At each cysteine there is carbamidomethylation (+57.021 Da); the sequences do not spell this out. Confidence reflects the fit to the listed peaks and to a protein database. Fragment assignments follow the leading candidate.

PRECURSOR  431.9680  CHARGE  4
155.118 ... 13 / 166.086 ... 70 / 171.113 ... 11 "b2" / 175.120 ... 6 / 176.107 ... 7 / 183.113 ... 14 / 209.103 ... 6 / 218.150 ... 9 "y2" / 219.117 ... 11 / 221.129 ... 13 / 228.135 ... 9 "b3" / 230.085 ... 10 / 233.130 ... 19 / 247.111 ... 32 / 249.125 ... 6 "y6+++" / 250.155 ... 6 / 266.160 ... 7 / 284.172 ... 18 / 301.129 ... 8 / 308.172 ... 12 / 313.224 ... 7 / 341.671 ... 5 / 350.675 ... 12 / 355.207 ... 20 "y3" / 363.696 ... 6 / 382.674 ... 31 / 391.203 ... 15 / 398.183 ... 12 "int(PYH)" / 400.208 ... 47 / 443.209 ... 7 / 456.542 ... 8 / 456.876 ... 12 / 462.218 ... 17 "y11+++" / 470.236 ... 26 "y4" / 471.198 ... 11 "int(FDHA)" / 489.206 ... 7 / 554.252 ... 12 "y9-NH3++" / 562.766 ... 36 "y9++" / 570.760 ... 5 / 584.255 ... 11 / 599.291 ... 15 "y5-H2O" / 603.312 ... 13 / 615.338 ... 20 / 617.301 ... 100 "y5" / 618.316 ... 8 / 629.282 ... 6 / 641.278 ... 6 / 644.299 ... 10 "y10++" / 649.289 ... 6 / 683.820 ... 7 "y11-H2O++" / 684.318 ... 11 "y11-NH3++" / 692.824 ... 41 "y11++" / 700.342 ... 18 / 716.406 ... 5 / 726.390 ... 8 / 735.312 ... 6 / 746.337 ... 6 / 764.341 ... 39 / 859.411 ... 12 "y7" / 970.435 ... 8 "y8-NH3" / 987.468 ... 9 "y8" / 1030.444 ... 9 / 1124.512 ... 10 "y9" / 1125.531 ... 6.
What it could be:
* LGGIPYHQNQFDHAK - high, 99%
PTMs: none; Precursor error: -0.1 ppm; Share of listed intensity explained: 40%; Taxon: Ramazzottius varieornatus; Order not shown by the fragments: L1-G2, A14-K15

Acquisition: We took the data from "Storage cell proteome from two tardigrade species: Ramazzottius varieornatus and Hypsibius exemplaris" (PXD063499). Organisms in this study: Ramazzottius varieornatus and Hypsibius exemplaris. Recorded for this sample: material: storage cells; treatment: starved 48 h. The digest was prepared with trypsin. Instrument = Orbitrap Exploris 480; fragmentation = HCD.